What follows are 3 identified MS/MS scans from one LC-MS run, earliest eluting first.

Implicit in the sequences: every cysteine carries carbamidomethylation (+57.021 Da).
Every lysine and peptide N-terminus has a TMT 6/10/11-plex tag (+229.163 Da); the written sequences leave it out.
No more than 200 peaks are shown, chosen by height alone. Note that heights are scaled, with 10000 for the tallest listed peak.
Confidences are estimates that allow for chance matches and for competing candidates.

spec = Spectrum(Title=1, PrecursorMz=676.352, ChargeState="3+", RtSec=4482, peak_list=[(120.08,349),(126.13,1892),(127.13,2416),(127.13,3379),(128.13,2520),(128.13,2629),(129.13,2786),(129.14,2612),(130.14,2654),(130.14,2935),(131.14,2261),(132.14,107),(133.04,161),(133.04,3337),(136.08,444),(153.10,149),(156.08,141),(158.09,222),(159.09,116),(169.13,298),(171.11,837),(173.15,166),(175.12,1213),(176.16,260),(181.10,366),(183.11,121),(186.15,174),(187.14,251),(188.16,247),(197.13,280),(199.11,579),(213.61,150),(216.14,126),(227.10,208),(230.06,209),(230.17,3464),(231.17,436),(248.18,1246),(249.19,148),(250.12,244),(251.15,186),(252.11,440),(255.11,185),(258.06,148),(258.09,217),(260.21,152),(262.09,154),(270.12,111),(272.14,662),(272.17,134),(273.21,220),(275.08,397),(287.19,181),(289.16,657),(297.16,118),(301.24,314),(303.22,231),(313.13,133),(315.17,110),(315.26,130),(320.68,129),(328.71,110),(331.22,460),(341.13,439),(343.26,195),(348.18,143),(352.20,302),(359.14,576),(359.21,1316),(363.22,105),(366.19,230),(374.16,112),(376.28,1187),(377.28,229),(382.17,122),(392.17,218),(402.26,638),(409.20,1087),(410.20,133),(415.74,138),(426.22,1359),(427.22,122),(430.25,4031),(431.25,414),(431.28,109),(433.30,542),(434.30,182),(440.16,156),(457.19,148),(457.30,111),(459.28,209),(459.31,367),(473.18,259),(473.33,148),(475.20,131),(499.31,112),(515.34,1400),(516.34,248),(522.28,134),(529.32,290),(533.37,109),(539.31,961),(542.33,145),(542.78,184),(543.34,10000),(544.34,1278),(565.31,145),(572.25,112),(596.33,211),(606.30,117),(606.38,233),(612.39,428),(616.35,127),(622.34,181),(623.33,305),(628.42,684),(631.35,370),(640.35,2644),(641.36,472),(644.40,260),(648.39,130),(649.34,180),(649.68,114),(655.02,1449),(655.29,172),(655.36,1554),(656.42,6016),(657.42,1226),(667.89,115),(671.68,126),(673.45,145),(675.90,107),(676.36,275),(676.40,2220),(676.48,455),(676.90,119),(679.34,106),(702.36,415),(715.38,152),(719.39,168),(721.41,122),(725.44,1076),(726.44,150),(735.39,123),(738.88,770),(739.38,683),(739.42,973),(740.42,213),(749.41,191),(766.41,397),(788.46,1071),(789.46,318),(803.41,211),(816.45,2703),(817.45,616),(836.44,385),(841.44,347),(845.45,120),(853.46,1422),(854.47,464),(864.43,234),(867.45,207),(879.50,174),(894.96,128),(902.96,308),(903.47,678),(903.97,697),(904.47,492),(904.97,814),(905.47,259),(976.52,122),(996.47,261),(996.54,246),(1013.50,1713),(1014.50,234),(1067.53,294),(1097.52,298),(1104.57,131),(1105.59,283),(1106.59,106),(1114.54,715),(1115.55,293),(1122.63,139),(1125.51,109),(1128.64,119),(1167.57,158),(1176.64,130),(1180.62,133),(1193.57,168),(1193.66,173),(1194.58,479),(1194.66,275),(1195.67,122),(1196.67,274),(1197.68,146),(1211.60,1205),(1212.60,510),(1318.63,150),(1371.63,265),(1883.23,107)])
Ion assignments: 175.12: y1; 289.16: y2; 426.22: y3; 213.61: y3^2; 539.31: y4; 640.35: y5; 320.68: y5^2; 739.42: y6; 853.46: y7; 1013.50: y8; 1114.54: y9; 1211.60: y10; 606.30: y10^2; 1371.63: y11; 359.21: b1; 430.25: b2; 543.34: b3; 656.42: b4; 816.45: b5; 158.09: y1-NH3; 272.14: y2-NH3; 409.20: y3-NH3; 522.28: y4-NH3; 622.34: y5-H2O; 623.33: y5-NH3; 721.41: y6-H2O; 836.44: y7-NH3; 996.47: y8-NH3; 1097.52: y9-NH3; 1194.58: y10-NH3; 996.54: b7-H2O; 331.22: a1; 402.26: a2; 515.34: a3; 628.42: a4; 788.46: a5; 171.11: internal PT-CO; 181.10: internal PT-H2O; 199.11: internal PT; 251.15: internal IH; 252.11: internal HN; 258.09: internal CP; 262.09: internal TC; 275.08: internal CN; 297.16: internal NVT-H2O; 315.17: internal NVT; 341.13: internal CPT-H2O; 352.20: internal TIH; 359.14: internal CPT; 473.18: internal PTCN; 475.20: internal TCNV; 572.25: internal PTCNV; 133.04: C(cam) immonium; 230.17: intact tag; 126.13: reporter ion; 127.13: reporter ion; 127.13: reporter ion; 128.13: reporter ion; 128.13: reporter ion; 129.13: reporter ion; 129.14: reporter ion; 130.14: reporter ion; 130.14: reporter ion; 131.14: reporter ion; 132.14: reporter ion isotope; 231.17: intact tag isotope; 410.20: y3-NH3 isotope; 427.22: y3 isotope; 431.25: b2 isotope; 516.34: a3 isotope; 544.34: b3 isotope; 641.36: y5 isotope; 657.42: b4 isotope; 740.42: y6 isotope; 789.46: a5 isotope; 817.45: b5 isotope; 854.47: y7 isotope; 1014.50: y8 isotope; 1115.55: y9 isotope; 1212.60: y10 isotope
ID: EALICPTCNVTIHNR, 99%
Modified residues: only the fixed ones

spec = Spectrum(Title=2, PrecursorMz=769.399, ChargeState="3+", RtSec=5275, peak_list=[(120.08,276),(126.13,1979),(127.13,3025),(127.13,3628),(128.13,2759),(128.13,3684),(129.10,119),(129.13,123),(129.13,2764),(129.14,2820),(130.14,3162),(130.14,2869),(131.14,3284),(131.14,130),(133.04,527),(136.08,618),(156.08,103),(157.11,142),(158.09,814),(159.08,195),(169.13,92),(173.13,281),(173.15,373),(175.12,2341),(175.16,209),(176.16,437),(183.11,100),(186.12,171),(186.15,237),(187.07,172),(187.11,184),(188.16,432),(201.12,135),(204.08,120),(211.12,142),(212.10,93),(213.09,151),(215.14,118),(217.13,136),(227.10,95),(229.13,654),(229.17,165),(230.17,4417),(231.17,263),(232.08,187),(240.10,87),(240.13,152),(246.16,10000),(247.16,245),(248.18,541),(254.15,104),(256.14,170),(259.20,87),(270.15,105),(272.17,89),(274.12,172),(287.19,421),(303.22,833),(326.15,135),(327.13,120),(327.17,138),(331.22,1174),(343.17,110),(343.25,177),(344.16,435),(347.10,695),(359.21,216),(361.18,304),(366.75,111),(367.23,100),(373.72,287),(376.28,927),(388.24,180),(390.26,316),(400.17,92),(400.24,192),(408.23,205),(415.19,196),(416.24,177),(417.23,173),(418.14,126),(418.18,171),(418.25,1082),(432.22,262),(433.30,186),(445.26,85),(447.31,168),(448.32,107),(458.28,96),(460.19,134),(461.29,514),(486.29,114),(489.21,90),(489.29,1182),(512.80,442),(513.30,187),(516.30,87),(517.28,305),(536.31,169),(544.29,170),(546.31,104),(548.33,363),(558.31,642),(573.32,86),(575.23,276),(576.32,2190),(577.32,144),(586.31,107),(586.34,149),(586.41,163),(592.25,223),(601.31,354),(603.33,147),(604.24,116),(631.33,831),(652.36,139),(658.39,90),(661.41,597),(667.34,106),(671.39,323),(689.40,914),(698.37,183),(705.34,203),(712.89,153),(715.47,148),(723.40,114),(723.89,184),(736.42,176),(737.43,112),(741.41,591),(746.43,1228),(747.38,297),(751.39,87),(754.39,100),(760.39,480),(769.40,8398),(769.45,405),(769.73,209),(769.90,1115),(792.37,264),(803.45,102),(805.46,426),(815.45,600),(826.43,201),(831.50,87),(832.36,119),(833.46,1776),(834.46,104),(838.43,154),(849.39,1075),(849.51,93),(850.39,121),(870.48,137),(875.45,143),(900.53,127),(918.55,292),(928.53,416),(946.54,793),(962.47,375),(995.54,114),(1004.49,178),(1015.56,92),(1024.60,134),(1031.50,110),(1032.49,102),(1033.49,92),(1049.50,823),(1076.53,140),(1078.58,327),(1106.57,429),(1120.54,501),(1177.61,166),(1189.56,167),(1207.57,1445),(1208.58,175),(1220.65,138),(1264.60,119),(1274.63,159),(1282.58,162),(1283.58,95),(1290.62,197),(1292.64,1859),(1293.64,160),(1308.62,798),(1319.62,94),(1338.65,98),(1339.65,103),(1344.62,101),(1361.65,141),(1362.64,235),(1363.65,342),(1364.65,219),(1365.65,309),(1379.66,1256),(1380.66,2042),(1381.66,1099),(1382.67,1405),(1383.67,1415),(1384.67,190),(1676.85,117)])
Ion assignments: 376.28: y1; 366.75: y4^2; 1024.60: y6; 512.80: y6^2; 838.43: y11^2; 287.19: b1; 388.24: b2; 517.28: b3; 631.33: b4; 875.45: b6; 1004.49: b7; 1282.58: b9; 715.47: y4-NH3; 259.20: a1; 489.29: a3; 603.33: a4; 769.40: precursor^3; 120.08: F immonium; 136.08: Y immonium; 230.17: intact tag; 126.13: reporter ion; 127.13: reporter ion; 127.13: reporter ion; 128.13: reporter ion; 128.13: reporter ion; 129.13: reporter ion; 129.13: reporter ion; 129.14: reporter ion; 130.14: reporter ion; 130.14: reporter ion; 131.14: reporter ion; 131.14: reporter ion; 231.17: intact tag isotope; 513.30: y6^2 isotope; 769.73: precursor^3 isotope; 1283.58: b9 isotope
ID: GTENPFEYDYETVRK, 90%
Modified residues: only the fixed ones
Probable second peptide in the scan: TSASIGSLCADAR (2+), giving 175.12: y1; 246.16: y2; 361.18: y3; 418.25: b2; 432.22: y4; 576.32: b4; 592.25: y5; 689.40: b5; 705.34: y6; 746.43: b6; 792.37: y7; 833.46: b7; 849.39: y8; 946.54: b8; 962.47: y9; 1049.50: y10; 1106.57: b9; 1120.54: y11; 1177.61: b10; 1207.57: y12; 1292.64: b11

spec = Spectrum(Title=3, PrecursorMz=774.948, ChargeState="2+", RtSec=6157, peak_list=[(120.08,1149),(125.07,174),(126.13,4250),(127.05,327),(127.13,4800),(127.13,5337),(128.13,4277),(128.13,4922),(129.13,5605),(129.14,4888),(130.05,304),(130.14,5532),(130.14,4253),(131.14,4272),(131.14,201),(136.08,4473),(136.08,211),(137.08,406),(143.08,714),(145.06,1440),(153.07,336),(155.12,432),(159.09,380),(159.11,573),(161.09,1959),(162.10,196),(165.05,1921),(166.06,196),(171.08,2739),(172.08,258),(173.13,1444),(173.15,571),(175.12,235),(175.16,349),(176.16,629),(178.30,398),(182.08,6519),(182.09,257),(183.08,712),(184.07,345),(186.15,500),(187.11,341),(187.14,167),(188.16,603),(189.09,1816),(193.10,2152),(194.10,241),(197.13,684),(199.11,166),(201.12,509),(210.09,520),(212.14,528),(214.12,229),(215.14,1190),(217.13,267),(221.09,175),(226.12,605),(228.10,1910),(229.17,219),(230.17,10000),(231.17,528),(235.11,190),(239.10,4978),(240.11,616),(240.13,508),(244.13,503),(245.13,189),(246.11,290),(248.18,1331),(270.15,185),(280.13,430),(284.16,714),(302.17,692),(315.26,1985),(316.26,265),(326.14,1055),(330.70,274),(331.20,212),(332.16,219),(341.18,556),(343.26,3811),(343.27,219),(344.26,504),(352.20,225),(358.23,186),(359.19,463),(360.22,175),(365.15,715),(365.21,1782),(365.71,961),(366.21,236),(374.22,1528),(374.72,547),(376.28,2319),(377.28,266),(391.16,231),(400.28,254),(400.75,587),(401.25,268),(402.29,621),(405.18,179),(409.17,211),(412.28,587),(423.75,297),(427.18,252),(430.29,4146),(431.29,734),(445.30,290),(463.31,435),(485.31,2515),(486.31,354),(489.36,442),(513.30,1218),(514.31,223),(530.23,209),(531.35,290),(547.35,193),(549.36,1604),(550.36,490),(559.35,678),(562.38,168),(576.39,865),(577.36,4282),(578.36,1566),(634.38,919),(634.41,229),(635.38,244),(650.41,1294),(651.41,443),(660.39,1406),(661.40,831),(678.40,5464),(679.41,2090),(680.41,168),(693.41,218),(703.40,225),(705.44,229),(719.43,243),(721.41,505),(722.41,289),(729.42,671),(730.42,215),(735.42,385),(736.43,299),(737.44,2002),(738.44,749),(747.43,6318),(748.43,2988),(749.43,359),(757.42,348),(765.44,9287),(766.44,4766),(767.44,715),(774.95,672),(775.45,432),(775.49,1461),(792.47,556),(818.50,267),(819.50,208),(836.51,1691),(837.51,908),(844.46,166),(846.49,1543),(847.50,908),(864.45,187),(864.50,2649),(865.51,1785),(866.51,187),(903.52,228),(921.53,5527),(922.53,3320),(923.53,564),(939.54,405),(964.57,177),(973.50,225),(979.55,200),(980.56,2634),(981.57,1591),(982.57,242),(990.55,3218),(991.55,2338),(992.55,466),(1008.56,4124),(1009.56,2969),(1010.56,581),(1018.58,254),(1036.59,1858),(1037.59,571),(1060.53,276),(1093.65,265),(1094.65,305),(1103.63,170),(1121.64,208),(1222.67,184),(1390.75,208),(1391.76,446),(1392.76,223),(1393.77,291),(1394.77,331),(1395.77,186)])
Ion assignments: 376.28: y1; 489.36: y2; 576.39: y3; 705.44: y4; 792.47: y5; 939.54: y6; 1036.59: y7; 1222.67: y8; 513.30: b2; 757.42: b4; 844.46: b5; 973.50: b6; 1060.53: b7; 921.53: y6-H2O; 1018.58: y7-H2O; 485.31: a2; 774.95: precursor^2; 120.08: F immonium; 159.09: W immonium; 230.17: intact tag; 126.13: reporter ion; 127.13: reporter ion; 127.13: reporter ion; 128.13: reporter ion; 128.13: reporter ion; 129.13: reporter ion; 129.14: reporter ion; 130.14: reporter ion; 130.14: reporter ion; 131.14: reporter ion; 131.14: reporter ion; 231.17: intact tag isotope; 377.28: y1 isotope; 486.31: a2 isotope; 514.31: b2 isotope; 775.45: precursor^2 isotope; 922.53: y6-H2O isotope; 923.53: y6-H2O 2nd isotope; 1037.59: y7 isotope
ID: PWPFSESIK, 90%
Modified residues: only the fixed ones

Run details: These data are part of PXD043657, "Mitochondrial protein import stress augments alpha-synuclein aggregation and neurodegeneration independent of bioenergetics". The sample under study is from Mus musculus. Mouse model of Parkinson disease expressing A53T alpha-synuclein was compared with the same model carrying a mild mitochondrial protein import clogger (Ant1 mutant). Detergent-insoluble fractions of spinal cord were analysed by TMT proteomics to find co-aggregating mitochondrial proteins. Sample details: material: spinal cord, Triton X-100 insoluble fraction; extract: 0.5% Triton X-100 insoluble fraction. Protease for the digest: trypsin. The experiment used Orbitrap Fusion Lumos as its mass spectrometer.